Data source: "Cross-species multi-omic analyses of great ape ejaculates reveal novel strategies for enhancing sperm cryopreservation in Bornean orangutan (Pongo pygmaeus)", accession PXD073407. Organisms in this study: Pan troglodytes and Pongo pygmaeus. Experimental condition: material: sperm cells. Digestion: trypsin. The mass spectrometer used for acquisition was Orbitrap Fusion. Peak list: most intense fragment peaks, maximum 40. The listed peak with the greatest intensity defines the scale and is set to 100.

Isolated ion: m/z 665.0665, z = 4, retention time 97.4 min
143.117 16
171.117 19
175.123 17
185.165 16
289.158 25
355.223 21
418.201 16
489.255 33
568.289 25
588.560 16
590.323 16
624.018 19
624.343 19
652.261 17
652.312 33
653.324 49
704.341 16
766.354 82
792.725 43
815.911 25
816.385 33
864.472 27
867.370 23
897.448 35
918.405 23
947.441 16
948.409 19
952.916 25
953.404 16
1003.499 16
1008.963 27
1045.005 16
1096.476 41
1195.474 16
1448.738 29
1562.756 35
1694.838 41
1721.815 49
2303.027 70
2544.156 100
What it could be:
1. IGIASQALGIAQTALDC[Carbamidomethyl]AVNYAENR with a calcium ion in place of two protons (+37.947 Da) (unlocalised), 40%
Observed mass: 2656.237 Da
Fragment assignments:
143.117  a2
289.158  y2
418.201  y3
624.343  b7-NH3
652.312  y5
766.354  y6
867.370  y15^2
1008.963  y18^2
1096.476  y9
1721.815  b17
2303.027  y21
2544.156  y24